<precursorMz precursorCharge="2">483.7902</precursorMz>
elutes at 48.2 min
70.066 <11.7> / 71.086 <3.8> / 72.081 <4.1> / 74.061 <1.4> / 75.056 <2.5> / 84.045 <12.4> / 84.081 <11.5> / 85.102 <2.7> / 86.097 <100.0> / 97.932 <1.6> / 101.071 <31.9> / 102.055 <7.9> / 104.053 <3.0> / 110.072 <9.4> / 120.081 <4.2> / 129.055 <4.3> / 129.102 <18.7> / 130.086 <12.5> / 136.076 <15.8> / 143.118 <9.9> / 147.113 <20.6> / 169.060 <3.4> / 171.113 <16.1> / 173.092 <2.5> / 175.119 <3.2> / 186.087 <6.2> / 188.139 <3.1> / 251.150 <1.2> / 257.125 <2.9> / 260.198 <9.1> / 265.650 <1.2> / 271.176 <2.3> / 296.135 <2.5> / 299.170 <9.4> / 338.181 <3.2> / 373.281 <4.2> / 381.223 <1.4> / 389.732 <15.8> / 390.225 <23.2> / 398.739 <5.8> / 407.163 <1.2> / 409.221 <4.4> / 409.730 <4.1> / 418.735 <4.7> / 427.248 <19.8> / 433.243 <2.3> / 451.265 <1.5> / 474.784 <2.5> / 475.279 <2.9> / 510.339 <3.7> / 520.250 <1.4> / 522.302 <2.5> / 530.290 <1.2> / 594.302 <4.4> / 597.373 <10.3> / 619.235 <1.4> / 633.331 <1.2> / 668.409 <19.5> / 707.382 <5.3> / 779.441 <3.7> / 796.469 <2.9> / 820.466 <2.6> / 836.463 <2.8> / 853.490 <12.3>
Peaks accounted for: 84.045 -> immonium Q-NH3 | 84.081 -> immonium K-NH3 | 86.097 -> immonium L/I | 101.071 -> immonium Q | 110.072 -> immonium H | 129.102 -> y1-H2O | 130.086 -> y1-NH3 | 143.118 -> a2 | 147.113 -> y1 | 171.113 -> b2 | 186.087 -> internal-GQ | 251.150 -> internal-HL | 257.125 -> internal-GQA | 260.198 -> y2 | 271.176 -> a3 | 296.135 -> internal-ASH | 299.170 -> b3 | 338.181 -> internal-SHL | 373.281 -> y3 | 389.732 -> y7-H2O^2 | 390.225 -> y7-NH3^2 | 398.739 -> y7^2 | 409.221 -> internal-ASHL | 418.735 -> y8-NH3^2 | 427.248 -> y8^2 | 451.265 -> internal-SHLL | 474.784 -> p-H2O^2 | 475.279 -> p-NH3^2 | 510.339 -> y4 | 594.302 -> b6 | 597.373 -> y5 | 668.409 -> y6 | 707.382 -> b7 | 779.441 -> y7-NH3 | 796.469 -> y7 | 820.466 -> b8 | 836.463 -> y8-NH3 | 853.490 -> y8
Likeliest peptide: LGQASHLLK
ID confidence: high
Not ruled out: none found
Modified residues: none; Theoretical neutral mass: 965.5658 Da; Error: +0.0 ppm; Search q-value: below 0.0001; From protein: Malate synthase (NEMVEDRAFT_v1g160432, A7RM90); Residues: 495-503; Protein's organism: Nematostella vectensis; Order not shown by the fragments: none

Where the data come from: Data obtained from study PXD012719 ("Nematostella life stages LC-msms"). Biological source: Nematostella vectensis. The proteins underwent trypsin digestion. Instrument: Q Exactive; fragmentation: HCD.